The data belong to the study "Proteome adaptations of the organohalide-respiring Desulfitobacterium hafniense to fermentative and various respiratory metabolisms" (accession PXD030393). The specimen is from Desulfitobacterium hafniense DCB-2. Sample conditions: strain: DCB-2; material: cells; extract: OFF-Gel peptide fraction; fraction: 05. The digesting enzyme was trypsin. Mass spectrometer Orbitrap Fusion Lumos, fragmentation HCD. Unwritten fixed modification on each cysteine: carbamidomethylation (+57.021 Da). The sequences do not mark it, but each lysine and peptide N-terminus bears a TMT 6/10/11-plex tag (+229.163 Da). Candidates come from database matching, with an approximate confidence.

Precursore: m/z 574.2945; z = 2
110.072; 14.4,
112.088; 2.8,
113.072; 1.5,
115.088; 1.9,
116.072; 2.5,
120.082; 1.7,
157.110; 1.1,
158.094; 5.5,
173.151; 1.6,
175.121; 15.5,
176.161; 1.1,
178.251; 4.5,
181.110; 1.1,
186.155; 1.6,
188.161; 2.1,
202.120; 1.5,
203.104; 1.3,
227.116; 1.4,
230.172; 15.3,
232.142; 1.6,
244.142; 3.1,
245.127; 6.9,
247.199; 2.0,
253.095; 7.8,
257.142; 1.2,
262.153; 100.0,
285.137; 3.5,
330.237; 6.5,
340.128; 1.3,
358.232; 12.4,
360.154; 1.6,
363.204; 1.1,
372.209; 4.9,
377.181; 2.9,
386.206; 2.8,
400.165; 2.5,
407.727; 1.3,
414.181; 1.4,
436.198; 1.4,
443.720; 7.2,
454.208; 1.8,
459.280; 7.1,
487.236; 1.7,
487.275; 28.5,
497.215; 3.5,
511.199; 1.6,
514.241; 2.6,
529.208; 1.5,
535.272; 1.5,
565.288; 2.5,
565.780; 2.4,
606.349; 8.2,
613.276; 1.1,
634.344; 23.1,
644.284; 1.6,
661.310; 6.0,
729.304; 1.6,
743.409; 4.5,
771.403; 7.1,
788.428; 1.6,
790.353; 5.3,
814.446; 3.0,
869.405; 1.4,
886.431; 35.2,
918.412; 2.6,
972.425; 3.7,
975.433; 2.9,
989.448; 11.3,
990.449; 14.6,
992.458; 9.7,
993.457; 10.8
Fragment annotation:
175.121  y1+
262.153  y2+
377.181  y3+
514.241  y4+
661.310  y5+
790.353  y6+
358.232  b1+
487.275  b2+
634.344  b3+
771.403  b4+
386.206  b4++
886.431  b5+
443.720  b5++
487.236  b6++
157.110  y1-H2O+
158.094  y1-NH3+
244.142  y2-H2O+
245.127  y2-NH3+
360.154  y3-NH3+
497.215  y4-NH3+
644.284  y5-NH3+
869.405  b5-NH3+
330.237  a1+
459.280  a2+
606.349  a3+
743.409  a4+
565.288  prec-H2O++
565.780  prec-NH3++
253.095  int HD
257.142  int FH-CO
285.137  int FH
340.128  int HDS
400.165  int FHD
414.181  int EFH
529.208  int EFHD
110.072  imm H
112.088  imm R-NH3
120.082  imm F
230.172  intact tag
Proposed sequence: QEFHDSR (99%)
Modifications: only the fixed ones; Calculated monoisotopic mass: 1146.5621 Da; Bonds covered: 6 of 6; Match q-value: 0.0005; Protein match: Uncharacterized protein (Dhaf_2923, B8FYM3); Location: 197-203; Protein's organism: Desulfitobacterium hafniense; Measured neutral mass: 1146.574 Da; Residues whose order the peaks leave open: none